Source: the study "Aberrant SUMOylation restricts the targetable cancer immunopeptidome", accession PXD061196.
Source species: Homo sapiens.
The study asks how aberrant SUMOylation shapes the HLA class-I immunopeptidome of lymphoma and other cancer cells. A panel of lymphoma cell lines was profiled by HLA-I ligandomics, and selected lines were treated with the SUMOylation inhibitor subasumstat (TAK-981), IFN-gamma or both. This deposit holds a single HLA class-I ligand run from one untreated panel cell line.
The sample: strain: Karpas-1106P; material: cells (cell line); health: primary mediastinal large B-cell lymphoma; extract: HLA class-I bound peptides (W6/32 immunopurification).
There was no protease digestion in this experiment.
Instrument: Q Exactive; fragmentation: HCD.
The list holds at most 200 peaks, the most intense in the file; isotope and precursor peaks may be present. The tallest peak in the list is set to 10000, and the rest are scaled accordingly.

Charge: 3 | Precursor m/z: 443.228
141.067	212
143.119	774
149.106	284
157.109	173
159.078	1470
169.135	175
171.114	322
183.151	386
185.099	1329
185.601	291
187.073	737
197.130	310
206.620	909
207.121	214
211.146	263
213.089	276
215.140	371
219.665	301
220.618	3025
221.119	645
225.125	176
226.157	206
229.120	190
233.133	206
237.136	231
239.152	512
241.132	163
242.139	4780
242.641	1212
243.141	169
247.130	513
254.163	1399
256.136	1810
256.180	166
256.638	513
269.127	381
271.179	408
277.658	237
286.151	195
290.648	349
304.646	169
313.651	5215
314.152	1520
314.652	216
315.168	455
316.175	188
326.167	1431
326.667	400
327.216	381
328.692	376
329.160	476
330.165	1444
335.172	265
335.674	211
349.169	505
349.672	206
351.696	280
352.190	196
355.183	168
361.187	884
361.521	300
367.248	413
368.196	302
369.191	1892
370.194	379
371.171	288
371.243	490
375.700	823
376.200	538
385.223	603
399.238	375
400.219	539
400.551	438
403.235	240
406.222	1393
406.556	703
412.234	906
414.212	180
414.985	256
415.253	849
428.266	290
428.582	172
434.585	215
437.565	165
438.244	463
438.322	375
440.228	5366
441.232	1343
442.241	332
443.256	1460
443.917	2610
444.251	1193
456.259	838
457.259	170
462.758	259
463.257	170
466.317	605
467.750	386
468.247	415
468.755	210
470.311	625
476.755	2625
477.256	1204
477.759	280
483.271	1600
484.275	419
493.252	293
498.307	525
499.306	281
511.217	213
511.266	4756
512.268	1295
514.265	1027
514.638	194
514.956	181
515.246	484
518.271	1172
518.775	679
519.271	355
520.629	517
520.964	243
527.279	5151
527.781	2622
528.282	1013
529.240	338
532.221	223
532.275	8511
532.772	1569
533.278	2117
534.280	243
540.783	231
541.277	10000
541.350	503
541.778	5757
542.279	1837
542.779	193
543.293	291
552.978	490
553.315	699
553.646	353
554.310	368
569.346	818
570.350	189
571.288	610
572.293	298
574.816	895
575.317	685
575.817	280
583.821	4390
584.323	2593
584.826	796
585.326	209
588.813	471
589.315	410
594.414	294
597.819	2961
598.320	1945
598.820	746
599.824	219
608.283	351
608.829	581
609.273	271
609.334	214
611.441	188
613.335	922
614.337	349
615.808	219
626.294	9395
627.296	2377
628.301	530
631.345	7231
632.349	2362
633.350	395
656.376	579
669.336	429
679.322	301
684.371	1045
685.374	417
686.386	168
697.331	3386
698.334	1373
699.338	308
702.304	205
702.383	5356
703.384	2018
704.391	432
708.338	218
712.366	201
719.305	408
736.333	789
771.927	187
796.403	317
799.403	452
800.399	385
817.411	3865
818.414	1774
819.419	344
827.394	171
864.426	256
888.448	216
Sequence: PRDAADAVRELD
How sure: 99%
Mods: none
Elemental formula: C54H90N18O21
Theoretical neutral mass: 1326.6528 Da
Cleavages seen: 11 of 11
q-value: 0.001
Protein: Serine/arginine-rich splicing factor 3 (SRSF3, P84103)
Organism: Homo sapiens
Precursor neutral mass: 1326.662 Da
Residues whose order the peaks leave open: none
Interpreted peaks: 247.130 (y(2)), 532.275 (y(4)), 631.345 (y(5)), 316.175 (y(5)(2+)), 702.383 (y(6)), 351.696 (y(6)(2+)), 817.411 (y(7)), 888.448 (y(8)), 615.808 (y(11)(2+)), 254.163 (b(2)), 369.191 (b(3)), 185.099 (b(3)(2+)), 440.228 (b(4)), 220.618 (b(4)(2+)), 511.266 (b(5)), 256.136 (b(5)(2+)), 626.294 (b(6)), 313.651 (b(6)(2+)), 697.331 (b(7)), 349.169 (b(7)(2+)), 796.403 (b(8)), 476.755 (b(9)(2+)), 541.277 (b(10)(2+)), 597.819 (b(11)(2+)), 229.120 (y(2)-H2O), 514.265 (y(4)-H2O), 515.246 (y(4)-NH3), 613.335 (y(5)-H2O), 684.371 (y(6)-H2O), 799.403 (y(7)-H2O), 237.136 (b(2)-NH3), 493.252 (b(5)-H2O), 608.283 (b(6)-H2O), 609.273 (b(6)-NH3), 304.646 (b(6)-H2O(2+)), 679.322 (b(7)-H2O), 467.750 (b(9)-H2O(2+)), 588.813 (b(11)-H2O(2+)), 412.234 (a(4)), 483.271 (a(5)), 669.336 (a(7)), 143.119 (int(AV-CO)), 159.078 (int(DA-CO)), 171.114 (int(AV)), 187.073 (int(DA)), 256.180 (int(VR)), 286.151 (int(RE)), 327.216 (int(AVR)), 385.223 (int(VRE)), 399.238 (int(REL)), 414.212 (int(RDAA)), 442.241 (int(DAVR)), 456.259 (int(AVRE)), 498.307 (int(VREL)), 185.601 (b(3)(2+) iso1), 221.119 (b(4)(2+) iso1), 256.638 (b(5)(2+) iso1), 314.152 (b(6)(2+) iso1), 314.652 (b(6)(2+) iso2), 349.672 (b(7)(2+) iso1), 370.194 (b(3) iso1), 441.232 (b(4) iso1), 457.259 (int(AVRE) iso1), 477.256 (b(9)(2+) iso1), 477.759 (b(9)(2+) iso2), 484.275 (a(5) iso1), 499.306 (int(VREL) iso1), 512.268 (b(5) iso1), 533.278 (y(4) iso1), 534.280 (y(4) iso2), 541.778 (b(10)(2+) iso1), 542.279 (b(10)(2+) iso2), 542.779 (b(10)(2+) iso3), 589.315 (b(11)-H2O(2+) iso1), 598.320 (b(11)(2+) iso1), 598.820 (b(11)(2+) iso2), 614.337 (y(5)-H2O iso1), 627.296 (b(6) iso1), 628.301 (b(6) iso2), 632.349 (y(5) iso1), 633.350 (y(5) iso2), 685.374 (y(6)-H2O iso1), 698.334 (b(7) iso1), 699.338 (b(7) iso2), 703.384 (y(6) iso1), 704.391 (y(6) iso2), 800.399 (y(7)-H2O iso1), 818.414 (y(7) iso1), 819.419 (y(7) iso2)